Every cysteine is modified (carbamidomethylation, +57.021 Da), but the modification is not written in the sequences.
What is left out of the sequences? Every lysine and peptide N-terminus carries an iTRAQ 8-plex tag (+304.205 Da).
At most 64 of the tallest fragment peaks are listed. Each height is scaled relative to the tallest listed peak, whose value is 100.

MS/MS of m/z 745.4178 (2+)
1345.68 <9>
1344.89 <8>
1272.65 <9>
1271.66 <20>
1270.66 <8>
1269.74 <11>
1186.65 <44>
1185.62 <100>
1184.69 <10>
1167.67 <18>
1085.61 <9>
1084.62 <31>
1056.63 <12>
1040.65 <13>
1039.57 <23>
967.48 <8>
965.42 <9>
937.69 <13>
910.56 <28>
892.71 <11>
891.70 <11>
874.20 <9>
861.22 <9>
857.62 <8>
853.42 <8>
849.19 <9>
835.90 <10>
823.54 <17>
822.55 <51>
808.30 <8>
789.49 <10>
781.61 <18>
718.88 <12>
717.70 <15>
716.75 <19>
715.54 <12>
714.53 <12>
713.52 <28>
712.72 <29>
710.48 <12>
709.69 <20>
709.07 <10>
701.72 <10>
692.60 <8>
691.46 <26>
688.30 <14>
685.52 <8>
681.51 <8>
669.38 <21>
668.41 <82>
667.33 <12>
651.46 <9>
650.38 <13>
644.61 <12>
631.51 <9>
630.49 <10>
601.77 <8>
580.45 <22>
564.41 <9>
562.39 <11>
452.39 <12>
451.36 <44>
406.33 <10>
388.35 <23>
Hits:
1. TFDLEEK: low
2. TFDIEEK: low
I/L variants: identical fragment masses.
Fragment ions under the best match: y1 at 451.36, y2 at 580.45, y4 at 822.55, y5 at 937.69, y6 at 1084.62, b1 at 406.33, b3 at 668.41, b4 at 781.61, b5 at 910.56, b6 at 1039.57, y2-H2O at 562.39, y3-H2O at 691.46, b3-H2O at 650.38, y1 iso1 at 452.39, b3 iso1 at 669.38, y3-H2O iso1 at 692.60, y4 iso1 at 823.54, b6 iso1 at 1040.65, y6 iso1 at 1085.61

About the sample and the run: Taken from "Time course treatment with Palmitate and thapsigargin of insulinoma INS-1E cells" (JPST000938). Species: Rattus rattus. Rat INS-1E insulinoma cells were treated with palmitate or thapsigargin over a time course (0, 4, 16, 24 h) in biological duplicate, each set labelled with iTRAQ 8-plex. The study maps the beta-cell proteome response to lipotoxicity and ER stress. Recorded for this sample: material: INS-1E insulinoma cells; strain: INS-1E. Digestion was done with trypsin. Fragment spectra were generated by CID and measured on LTQ Orbitrap Velos. Low-resolution MS/MS; allow 0.5 m/z on fragment masses.